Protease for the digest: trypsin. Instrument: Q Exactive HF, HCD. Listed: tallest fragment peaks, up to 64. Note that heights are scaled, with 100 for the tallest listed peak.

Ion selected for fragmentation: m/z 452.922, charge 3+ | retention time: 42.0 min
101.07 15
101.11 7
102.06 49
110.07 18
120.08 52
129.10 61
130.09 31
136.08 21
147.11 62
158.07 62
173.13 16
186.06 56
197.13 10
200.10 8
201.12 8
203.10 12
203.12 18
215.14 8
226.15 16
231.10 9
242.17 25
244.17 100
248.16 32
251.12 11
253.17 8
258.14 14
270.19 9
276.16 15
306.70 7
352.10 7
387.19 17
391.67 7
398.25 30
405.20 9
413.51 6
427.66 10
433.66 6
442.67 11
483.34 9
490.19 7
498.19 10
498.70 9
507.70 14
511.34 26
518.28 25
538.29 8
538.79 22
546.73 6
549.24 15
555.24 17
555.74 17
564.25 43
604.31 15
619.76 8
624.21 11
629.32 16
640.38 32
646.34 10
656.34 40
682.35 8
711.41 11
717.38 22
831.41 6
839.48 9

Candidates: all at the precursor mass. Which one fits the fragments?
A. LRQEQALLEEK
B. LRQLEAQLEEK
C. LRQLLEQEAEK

LRQLEAQLEEK, labeled B. Matching the b and y ions to the spectrum gives 8 for A, 13 for B and 5 for C.

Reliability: 99%
Ion assignments: y1 = 147.11, y1-18 = 129.10, E immonium = 102.06, b5 = 640.38, y1-17 = 130.09, b3 = 398.25, b4 = 511.34, y4 = 518.28, y6 = 717.38, y3-18 = 387.19, y5-17 = 629.32, y2 = 276.16, Q immonium = 101.07, y2-18 = 258.14, y3^2 = 203.10, b6 = 711.41, y5 = 646.34, y3 = 405.20, a4 = 483.34, b2 = 270.19, b7 = 839.48, b2-17 = 253.17, K immonium = 101.11